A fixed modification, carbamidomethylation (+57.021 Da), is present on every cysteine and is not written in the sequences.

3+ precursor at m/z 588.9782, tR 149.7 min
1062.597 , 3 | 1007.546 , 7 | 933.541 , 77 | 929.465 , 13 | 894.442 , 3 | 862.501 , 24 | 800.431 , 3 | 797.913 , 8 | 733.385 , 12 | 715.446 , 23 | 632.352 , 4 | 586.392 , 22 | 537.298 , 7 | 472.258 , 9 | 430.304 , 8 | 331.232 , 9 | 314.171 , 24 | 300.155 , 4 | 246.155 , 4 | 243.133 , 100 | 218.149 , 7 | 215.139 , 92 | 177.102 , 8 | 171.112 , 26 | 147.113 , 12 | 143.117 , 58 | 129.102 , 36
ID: GLEAMGAKIEVEGGYIK (high, 90%)
Modifications: none | Chemical formula: C78H129N19O25S | Calculated monoisotopic mass: 1763.9128 Da | Precursor mass error: -0.0 ppm | Matched intensity: 33% | Bond coverage: 7 of 16 | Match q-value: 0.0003 | Protein: UDP-N-acetylglucosamine 1-carboxyvinyltransferase (murA, Q88P88) | Residues: 130-146 | Order not shown by the fragments: G1-L2, A4-M5, G6-K8, E10-E12, G13-I16
Fragment matches: {"y1-H2O": 129.102, "a2": 143.117, "y1": 147.113, "b2": 171.112, "b3": 300.155, "int LEA": 314.171, "y5": 537.298, "y12++": 632.352, "y14++": 733.385, "y15++": 797.913, "y8": 894.442, "y9": 1007.546}

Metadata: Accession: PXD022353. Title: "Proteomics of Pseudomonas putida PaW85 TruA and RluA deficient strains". Sample species: Pseudomonas putida KT2440. Experimental condition: strain: PaW85 (KT2440 isogenic); material: whole cells; genotype: truA deletion; medium: M9 glucose + casamino acids; time: mid-log phase. Digestion was done with trypsin. Analysis was carried out on LTQ Orbitrap XL.